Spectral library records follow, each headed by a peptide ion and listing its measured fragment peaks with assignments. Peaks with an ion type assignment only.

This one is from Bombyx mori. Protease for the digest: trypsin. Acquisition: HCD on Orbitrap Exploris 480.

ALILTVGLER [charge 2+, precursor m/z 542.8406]
-----
    157.134/65% = a2
    158.093/12% = y1-NH3
    175.119/73% = y1
    185.129/73% = b2
    298.213/25% = b3
    474.269/30% = y4
    573.343/29% = y5
    674.386/100% = y6
    787.470/85% = y7
    900.556/41% = y8
-----
Estimated confidence: very high, 99%

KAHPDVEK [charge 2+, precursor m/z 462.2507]
-----
    102.056/7% = imm. E
    110.072/100% = imm. H
    129.102/59% = y1-H2O
    130.087/18% = y1-NH3
    147.113/31% = y1
    200.140/4% = b2
    258.146/8% = y2-H2O
    276.158/8% = y2
    312.156/4% = internal-PDV
    337.202/6% = b3
    362.686/6% = y6 2+
    375.221/5% = y3
    441.198/4% = internal-PDVE
    453.732/3% = parent-NH3 2+
    587.309/18% = y5
    724.358/5% = y6
    795.400/4% = y7
-----
Estimated confidence: very high, 99%

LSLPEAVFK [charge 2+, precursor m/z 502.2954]
-----
    120.081/40% = imm. F
    129.103/36% = y1-H2O
    130.086/23% = y1-NH3
    147.113/51% = y1
    173.129/31% = a2
    183.113/19% = b2-H2O
    199.108/5% = internal-PE-CO
    201.124/32% = b2
    227.103/17% = internal-PE
    294.182/19% = y2
    296.198/11% = b3-H2O
    298.141/44% = internal-PEA
    345.696/33% = y6 2+
    393.249/12% = y3
    397.209/33% = internal-PEAV
    402.237/4% = y7 2+
    464.287/18% = y4
    544.280/8% = internal-PEAVF
    593.330/11% = y5
    690.384/100% = y6
    803.471/17% = y7
    890.500/23% = y8
-----
Estimated confidence: very high, 99%

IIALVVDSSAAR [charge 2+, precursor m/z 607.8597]
-----
    157.134/14% = internal-IA-CO
    175.120/18% = y1
    185.129/23% = internal-IA
    199.181/99% = a2
    213.160/5% = internal-LV
    227.176/76% = b2
    284.198/13% = internal-ALV
    298.214/75% = b3
    302.135/5% = internal-VDS
    397.282/11% = internal-IALV
    404.226/4% = y4
    411.298/10% = b4
    491.259/48% = y5
    589.263/3% = y6-NH3
    705.355/79% = y7
    804.424/73% = y8
    917.508/33% = y9
    988.545/100% = y10
    1101.628/6% = y11
-----
Estimated confidence: very high, 99%